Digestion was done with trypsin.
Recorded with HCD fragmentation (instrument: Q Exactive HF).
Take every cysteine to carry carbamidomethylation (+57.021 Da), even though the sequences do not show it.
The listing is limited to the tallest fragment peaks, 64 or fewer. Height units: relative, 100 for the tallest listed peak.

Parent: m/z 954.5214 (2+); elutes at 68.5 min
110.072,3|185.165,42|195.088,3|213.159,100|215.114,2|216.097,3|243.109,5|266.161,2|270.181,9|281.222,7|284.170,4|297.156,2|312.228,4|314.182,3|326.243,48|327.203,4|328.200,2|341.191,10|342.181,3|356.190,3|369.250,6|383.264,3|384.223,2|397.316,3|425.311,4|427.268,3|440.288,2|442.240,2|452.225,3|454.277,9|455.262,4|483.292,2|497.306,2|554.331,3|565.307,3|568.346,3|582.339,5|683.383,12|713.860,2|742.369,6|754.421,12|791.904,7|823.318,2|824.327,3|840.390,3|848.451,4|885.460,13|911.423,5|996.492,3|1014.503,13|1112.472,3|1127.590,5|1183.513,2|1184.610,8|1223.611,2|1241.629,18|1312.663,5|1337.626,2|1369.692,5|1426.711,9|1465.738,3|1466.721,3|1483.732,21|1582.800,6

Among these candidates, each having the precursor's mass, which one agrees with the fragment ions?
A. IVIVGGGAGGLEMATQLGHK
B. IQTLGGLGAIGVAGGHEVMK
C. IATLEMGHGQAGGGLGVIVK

Answer A: IVIVGGGAGGLEMATQLGHK. The matched b and y ions number 23 for A, 0 for B and 0 for C.

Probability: 99%
Marked peaks: 110.072 is imm(H) | 185.165 is a(2) | 195.088 is int GH | 213.159 is b(2) | 243.109 is int GGGA | 266.161 is y(2)-H2O | 270.181 is int IVG | 284.170 is y(2) | 312.228 is int VIV | 326.243 is b(3) | 327.203 is int IVGG | 341.191 is y(3) | 369.250 is int VIVG | 397.316 is a(4) | 425.311 is b(4) | 454.277 is y(4) | 565.307 is y(5)-NH3 | 582.339 is y(5) | 683.383 is y(6) | 713.860 is y(15) 2+ | 742.369 is y(16) 2+ | 754.421 is y(7) | 791.904 is y(17) 2+ | 848.451 is y(18) 2+ | 885.460 is y(8) | 996.492 is y(9)-H2O | 1014.503 is y(9) | 1127.590 is y(10) | 1184.610 is y(11) | 1223.611 is y(12)-H2O | 1241.629 is y(12) | 1312.663 is y(13) | 1369.692 is y(14) | 1426.711 is y(15) | 1483.732 is y(16) | 1582.800 is y(17)